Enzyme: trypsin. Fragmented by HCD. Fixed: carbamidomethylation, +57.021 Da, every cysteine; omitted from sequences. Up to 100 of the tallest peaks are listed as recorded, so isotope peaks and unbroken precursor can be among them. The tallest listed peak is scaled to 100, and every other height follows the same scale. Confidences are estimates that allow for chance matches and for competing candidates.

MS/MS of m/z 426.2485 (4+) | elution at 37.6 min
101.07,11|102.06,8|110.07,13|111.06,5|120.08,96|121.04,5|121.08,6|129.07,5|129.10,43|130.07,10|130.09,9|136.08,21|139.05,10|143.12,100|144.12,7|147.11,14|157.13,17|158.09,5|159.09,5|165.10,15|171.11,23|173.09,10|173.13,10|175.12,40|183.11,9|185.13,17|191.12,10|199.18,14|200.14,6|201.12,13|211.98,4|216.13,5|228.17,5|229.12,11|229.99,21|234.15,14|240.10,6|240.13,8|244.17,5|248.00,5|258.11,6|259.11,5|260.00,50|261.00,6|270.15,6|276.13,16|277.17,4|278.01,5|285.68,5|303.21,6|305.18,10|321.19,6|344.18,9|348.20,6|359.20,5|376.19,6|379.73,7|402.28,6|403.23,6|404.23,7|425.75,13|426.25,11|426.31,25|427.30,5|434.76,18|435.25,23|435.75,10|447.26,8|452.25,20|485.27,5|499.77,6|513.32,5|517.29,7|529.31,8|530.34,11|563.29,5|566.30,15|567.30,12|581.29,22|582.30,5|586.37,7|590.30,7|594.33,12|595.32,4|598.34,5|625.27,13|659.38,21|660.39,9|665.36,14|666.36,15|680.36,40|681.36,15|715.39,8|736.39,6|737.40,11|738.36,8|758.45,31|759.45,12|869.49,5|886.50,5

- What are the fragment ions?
  175.12 is y1 | 303.21 is y2 | 402.28 is y3 | 530.34 is y4 | 659.38 is y5 | 758.45 is y6 | 379.73 is y6(2+) | 886.50 is y7 | 517.29 is y8(2+) | 228.17 is b2 | 485.27 is b4 | 158.09 is y1-NH3 | 513.32 is y4-NH3 | 321.19 is y5-H2O(2+) | 869.49 is y7-NH3 | 434.76 is y7-H2O(2+) | 435.25 is y7-NH3(2+) | 426.25 is p(4+) | 101.07 is imm Q | 102.06 is imm E | 120.08 is imm F | 121.08 is imm F M+1 | 435.75 is y7-NH3(2+) M+1 | 660.39 is y5 M+1 | 759.45 is y6 M+1

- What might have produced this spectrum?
  VKEQLAFQVEQVKR, almost certain

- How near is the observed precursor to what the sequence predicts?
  +4.4 ppm, based on a calculated m/z of 426.2466.

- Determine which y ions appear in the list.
  y1, y2, y3, y4, y5, y6, y7 and y8.